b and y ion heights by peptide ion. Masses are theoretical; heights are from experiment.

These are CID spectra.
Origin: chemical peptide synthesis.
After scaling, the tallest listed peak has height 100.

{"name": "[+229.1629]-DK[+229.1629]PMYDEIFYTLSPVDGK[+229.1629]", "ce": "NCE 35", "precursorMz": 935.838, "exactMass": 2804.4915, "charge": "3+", "peakList": [[345.197, 5, "b1"], [372.726, 3, "y5++"], [376.276, 2, "y1"], [416.242, 2, "y6++"], [433.297, 26, "y2"], [547.309, 2, "b5++"], [548.324, 8, "y3"], [604.840, 20, "y9++"], [647.393, 4, "y4"], [669.344, 18, "b7++"], [702.455, 3, "b2"], [725.886, 30, "b8++"], [744.445, 93, "y5"], [799.508, 74, "b3"], [831.477, 68, "y6"], [880.952, 69, "b10++"], [944.561, 12, "y7"], [988.018, 28, "b12++"], [1031.534, 100, "b13++"], [1045.609, 18, "y8"], [1129.595, 4, "b15++"], [1187.108, 11, "b16++"], [1208.639, 11, "b6"], [1215.619, 1, "b17++"], [1231.158, 4, "y17++"], [1337.681, 3, "b7"], [1355.741, 5, "y10"], [1450.765, 4, "b8"], [1597.834, 4, "b9"], [1760.897, 1, "b10"]]}

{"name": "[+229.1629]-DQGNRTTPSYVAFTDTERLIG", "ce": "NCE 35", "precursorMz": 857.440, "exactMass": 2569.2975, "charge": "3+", "peakList": [[345.197, 13, "b1"], [400.714, 5, "b5++"], [451.238, 1, "b6++"], [458.309, 10, "y4"], [473.256, 5, "b2"], [501.762, 5, "b7++"], [526.275, 1, "y9++"], [530.277, 3, "b3"], [550.288, 1, "b8++"], [561.793, 1, "y10++"], [587.351, 4, "y5"], [593.804, 10, "b9++"], [611.327, 1, "y11++"], [644.320, 9, "b4"], [675.336, 23, "b10++"], [688.399, 65, "y6"], [692.859, 4, "y12++"], [724.870, 30, "b11++"], [736.375, 4, "y13++"], [760.389, 58, "b12++"], [784.901, 14, "y14++"], [800.421, 20, "b5"], [803.426, 16, "y7"], [833.923, 18, "b13++"], [835.425, 23, "y15++"], [884.447, 12, "b14++"], [885.949, 3, "y16++"], [901.469, 2, "b6"], [904.473, 18, "y8"], [941.960, 100, "b15++"], [964.000, 4, "y17++"], [992.484, 6, "b16++"], [1002.517, 5, "b7"], [1021.021, 2, "y18++"], [1049.532, 7, "y19++"], [1051.542, 23, "y9"], [1057.005, 13, "b17++"], [1113.561, 35, "y20++"], [1122.579, 33, "y10"], [1135.056, 5, "b18++"], [1186.601, 3, "b9"], [1191.598, 5, "b19++"], [1221.647, 9, "y11"], [1349.665, 3, "b10"], [1384.711, 3, "y12"], [1448.733, 2, "b11"], [1471.743, 1, "y13"], [1519.770, 1, "b12"], [1568.796, 5, "y14"], [1669.843, 1, "y15"], [1770.891, 2, "y16"]]}

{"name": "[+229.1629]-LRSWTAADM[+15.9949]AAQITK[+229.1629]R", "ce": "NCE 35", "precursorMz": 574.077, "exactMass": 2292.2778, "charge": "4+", "peakList": [[565.811, 100, "b8++"], [639.856, 50, "y9++"], [674.848, 50, "b10++"]]}

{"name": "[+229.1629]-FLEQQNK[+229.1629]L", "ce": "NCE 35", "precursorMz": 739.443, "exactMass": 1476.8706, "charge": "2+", "peakList": [[377.239, 23, "b1"], [489.360, 6, "y2"], [490.323, 12, "b2"], [551.327, 7, "y7++"], [603.403, 28, "y3"], [619.365, 27, "b3"], [673.895, 100, "b7++"], [747.424, 5, "b4"], [859.520, 20, "y5"], [875.482, 9, "b5"], [988.562, 16, "y6"], [989.525, 11, "b6"], [1101.646, 27, "y7"]]}

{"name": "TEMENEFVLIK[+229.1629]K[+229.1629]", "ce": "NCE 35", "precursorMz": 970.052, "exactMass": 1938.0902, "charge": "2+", "peakList": [[376.276, 63, "y1"], [491.181, 13, "b4"], [603.423, 29, "y6++"], [605.224, 3, "b5"], [667.944, 16, "y7++"], [724.966, 11, "y8++"], [733.534, 18, "y2"], [734.266, 10, "b6"], [782.418, 100, "b11++"], [789.487, 5, "y9++"], [846.618, 19, "y3"], [855.007, 87, "y10++"], [881.335, 40, "b7"], [919.529, 44, "y11++"], [980.403, 3, "b8"], [1058.770, 13, "y5"], [1093.487, 4, "b9"], [1205.839, 12, "y6"], [1206.571, 16, "b10"], [1334.881, 18, "y7"], [1448.924, 21, "y8"], [1563.829, 26, "b11"], [1577.967, 2, "y9"], [1709.007, 10, "y10"]]}

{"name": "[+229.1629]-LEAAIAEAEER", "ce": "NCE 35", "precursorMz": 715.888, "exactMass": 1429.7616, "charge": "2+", "peakList": [[304.162, 68, "y2"], [343.254, 32, "b1"], [433.204, 3, "y3"], [444.725, 10, "y8++"], [472.297, 50, "b2"], [504.241, 65, "y4"], [543.334, 29, "b3"], [544.765, 2, "y10++"], [614.371, 75, "b4"], [633.284, 8, "y5"], [704.321, 30, "y6"], [727.455, 68, "b5"], [798.492, 44, "b6"], [817.405, 25, "y7"], [888.442, 33, "y8"], [927.535, 92, "b7"], [959.479, 69, "y9"], [998.572, 28, "b8"], [1088.522, 69, "y10"], [1127.615, 100, "b9"], [1256.657, 42, "b10"]]}

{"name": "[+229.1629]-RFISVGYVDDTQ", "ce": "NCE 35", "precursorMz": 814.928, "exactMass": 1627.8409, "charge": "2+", "peakList": [[248.124, 1, "y2"], [386.271, 3, "b1"], [445.276, 2, "b6++"], [526.808, 12, "b7++"], [533.340, 2, "b2"], [576.342, 9, "b8++"], [577.246, 3, "y5"], [633.856, 74, "b9++"], [646.424, 7, "b3"], [691.369, 100, "b10++"], [733.456, 11, "b4"], [740.310, 4, "y6"], [741.893, 68, "b11++"], [797.331, 29, "y7"], [832.524, 8, "b5"], [889.546, 4, "b6"], [983.432, 4, "y9"], [1052.609, 8, "b7"], [1151.677, 6, "b8"], [1266.704, 2, "b9"], [1381.731, 4, "b10"], [1482.779, 3, "b11"]]}

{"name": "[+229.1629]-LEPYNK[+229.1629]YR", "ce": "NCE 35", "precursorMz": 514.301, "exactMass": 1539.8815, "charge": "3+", "peakList": [[175.119, 4, "y1"], [338.182, 2, "y2"], [343.254, 8, "b1"], [348.224, 5, "y3++"], [405.245, 3, "y4++"], [472.297, 49, "b2"], [486.777, 3, "y5++"], [535.303, 100, "y6++"], [569.350, 5, "b3"], [599.825, 8, "y7++"], [602.361, 21, "b6++"], [683.892, 22, "b7++"], [695.440, 5, "y3"], [732.413, 5, "b4"], [846.456, 1, "b5"], [1069.599, 1, "y6"]]}

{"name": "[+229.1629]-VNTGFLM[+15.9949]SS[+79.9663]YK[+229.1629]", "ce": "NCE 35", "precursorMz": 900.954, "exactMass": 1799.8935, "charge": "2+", "peakList": [[329.239, 11, "b1"], [376.276, 30, "y1"], [443.282, 6, "b2"], [470.706, 3, "y5++"], [527.248, 3, "y6++"], [539.339, 58, "y2"], [544.329, 12, "b3"], [600.782, 5, "y7++"], [601.351, 7, "b4"], [629.293, 4, "y8++"], [679.817, 3, "y9++"], [706.337, 6, "y3"], [748.419, 19, "b5"], [793.369, 14, "y4"], [861.503, 100, "b6"], [940.405, 3, "y5"], [1008.539, 9, "b7"], [1053.489, 5, "y6"], [1095.571, 7, "b8"], [1200.557, 5, "y7"], [1257.579, 8, "y8"], [1358.626, 4, "y9"], [1425.632, 4, "b10"], [1472.669, 8, "y10"]]}

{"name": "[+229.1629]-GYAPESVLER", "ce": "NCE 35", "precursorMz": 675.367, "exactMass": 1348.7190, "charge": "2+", "peakList": [[287.192, 29, "b1"], [304.162, 4, "y2"], [417.246, 10, "y3"], [450.255, 60, "b2"], [516.314, 6, "y4"], [521.292, 91, "b3"], [532.275, 2, "y9++"], [603.346, 100, "y5"], [618.345, 5, "b4"], [732.389, 5, "y6"], [747.387, 95, "b5"], [829.441, 93, "y7"], [834.419, 38, "b6"], [900.479, 51, "y8"], [933.488, 73, "b7"], [1046.572, 47, "b8"], [1063.542, 26, "y9"], [1175.615, 89, "b9"]]}

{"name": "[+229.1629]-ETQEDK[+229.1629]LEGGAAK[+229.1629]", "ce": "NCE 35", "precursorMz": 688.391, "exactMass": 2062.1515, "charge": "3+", "peakList": [[288.189, 2, "y4++"], [359.213, 10, "b1"], [376.276, 11, "y1"], [447.313, 9, "y2"], [460.260, 5, "b2"], [518.350, 6, "y3"], [575.371, 9, "y4"], [588.319, 6, "b3"], [595.327, 18, "b6++"], [616.392, 100, "y8++"], [632.393, 45, "y5"], [651.869, 17, "b7++"], [673.906, 22, "y9++"], [716.390, 67, "b8++"], [717.362, 19, "b4"], [738.427, 5, "y10++"], [744.901, 10, "b9++"], [761.435, 19, "y6"], [773.412, 11, "b10++"], [802.456, 8, "y11++"], [808.930, 18, "b11++"], [832.389, 70, "b5"], [844.449, 11, "b12++"], [852.980, 42, "y12++"], [874.520, 11, "y7"], [1189.646, 1, "b6"], [1231.777, 1, "y8"], [1431.773, 2, "b8"]]}